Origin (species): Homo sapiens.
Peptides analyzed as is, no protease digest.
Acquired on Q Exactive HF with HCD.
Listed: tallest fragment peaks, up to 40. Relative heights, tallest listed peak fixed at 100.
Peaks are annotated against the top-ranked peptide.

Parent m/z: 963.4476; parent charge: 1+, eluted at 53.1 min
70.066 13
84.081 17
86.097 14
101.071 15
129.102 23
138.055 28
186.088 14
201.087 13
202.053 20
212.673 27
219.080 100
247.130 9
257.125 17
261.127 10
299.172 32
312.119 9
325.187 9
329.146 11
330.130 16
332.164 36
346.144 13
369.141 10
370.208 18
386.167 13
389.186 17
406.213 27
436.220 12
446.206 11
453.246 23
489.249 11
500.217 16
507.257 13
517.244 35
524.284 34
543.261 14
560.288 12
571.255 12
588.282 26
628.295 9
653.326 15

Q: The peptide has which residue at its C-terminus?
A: Valine, written V.

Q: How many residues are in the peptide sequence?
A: It contains 9 residues.

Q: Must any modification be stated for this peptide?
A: Yes. Modification entry: oxidation on M2.

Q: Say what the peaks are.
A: 247.130 (y2 +EV); 219.080 (b2 +AM(+15.99)); 332.164 (b3 +L); 389.186 (b4 +G); 517.244 (b5 +Q); 588.282 (b6 +A); 325.187 (b4-CH4SO); 453.246 (b5-CH4SO); 500.217 (b5-NH3); 524.284 (b6-CH4SO); 571.255 (b6-NH3); 653.326 (b7-CH4SO); 489.249 (a5); 560.288 (a6); 257.125 (GQA internal); 299.172 (LGQ internal); 312.119 (AEE-H2O internal); 329.146 (QAE internal); 330.130 (AEE internal); 370.208 (LGQA internal); 386.167 (GQAE internal); 446.206 (M(+15.99)LGQ internal); 86.097 (immonium L/I); 101.071 (immonium Q)

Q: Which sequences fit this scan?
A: AM(+15.99)LGQAEEV
Assignment confidence: almost certain

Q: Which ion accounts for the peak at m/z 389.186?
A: Peak m/z 389.186 -> b4: the first 4 residues (AMLG), charge 1+.

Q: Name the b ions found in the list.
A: b2, b3, b4, b5 and b6.